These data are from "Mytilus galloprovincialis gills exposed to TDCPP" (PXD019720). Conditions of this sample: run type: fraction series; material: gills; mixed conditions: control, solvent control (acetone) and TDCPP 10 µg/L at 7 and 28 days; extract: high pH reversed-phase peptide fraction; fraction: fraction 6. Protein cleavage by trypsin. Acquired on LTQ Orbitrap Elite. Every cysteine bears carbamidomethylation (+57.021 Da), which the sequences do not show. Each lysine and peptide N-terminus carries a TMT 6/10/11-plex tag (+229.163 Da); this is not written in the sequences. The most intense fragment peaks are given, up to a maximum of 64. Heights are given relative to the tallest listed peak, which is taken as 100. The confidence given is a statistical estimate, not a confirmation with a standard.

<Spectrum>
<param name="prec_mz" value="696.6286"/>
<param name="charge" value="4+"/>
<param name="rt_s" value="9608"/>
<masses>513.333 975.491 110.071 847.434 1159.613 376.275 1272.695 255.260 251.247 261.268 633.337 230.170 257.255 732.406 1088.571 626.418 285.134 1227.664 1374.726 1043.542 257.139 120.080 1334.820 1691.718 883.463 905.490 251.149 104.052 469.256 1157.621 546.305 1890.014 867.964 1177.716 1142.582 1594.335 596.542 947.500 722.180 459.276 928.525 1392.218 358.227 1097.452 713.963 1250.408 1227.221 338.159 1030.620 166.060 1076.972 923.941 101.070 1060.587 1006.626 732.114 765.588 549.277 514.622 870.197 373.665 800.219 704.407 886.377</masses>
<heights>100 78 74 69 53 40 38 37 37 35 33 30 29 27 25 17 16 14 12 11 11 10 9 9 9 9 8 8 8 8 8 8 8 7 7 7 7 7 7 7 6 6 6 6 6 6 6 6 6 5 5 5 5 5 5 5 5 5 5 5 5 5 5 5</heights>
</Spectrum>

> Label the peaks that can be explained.
376.275: y1 +K; 513.333: y2 +H; 626.418: y3 +I; 928.525: y6 +GNM; 1043.542: y7 +D; 1227.664: y9 +AL; 1374.726: y10 +F; 358.227: b1 +Q; 459.276: b2 +T; 546.305: b3 +S; 633.337: b4 +S; 732.406: b5 +V; 847.434: b6 +D; 975.491: b7 +Q; 1088.571: b8 +L; 1159.613: b9 +A; 1272.695: b10 +I; 1142.582: b9-NH3; 704.407: a5; 947.500: a7; 251.149: internal IH; 257.139: internal HF-CO; 285.134: internal HF; 469.256: internal AIHF; 101.070: immonium Q; 104.052: immonium M; 110.071: immonium H; 120.080: immonium F; 230.170: whole tag

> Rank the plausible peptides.
QTSSVDQLAIHFALDGNMIHK
Certainty: 99%

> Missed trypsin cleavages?
Missed cleavages: none.

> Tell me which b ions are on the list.
b1, b2, b3, b4, b5, b6, b7, b8, b9 and b10.

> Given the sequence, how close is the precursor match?
The computed m/z is 696.6283; the error is therefore +0.4 ppm.

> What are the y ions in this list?
y1, y2, y3, y6, y7, y9 and y10.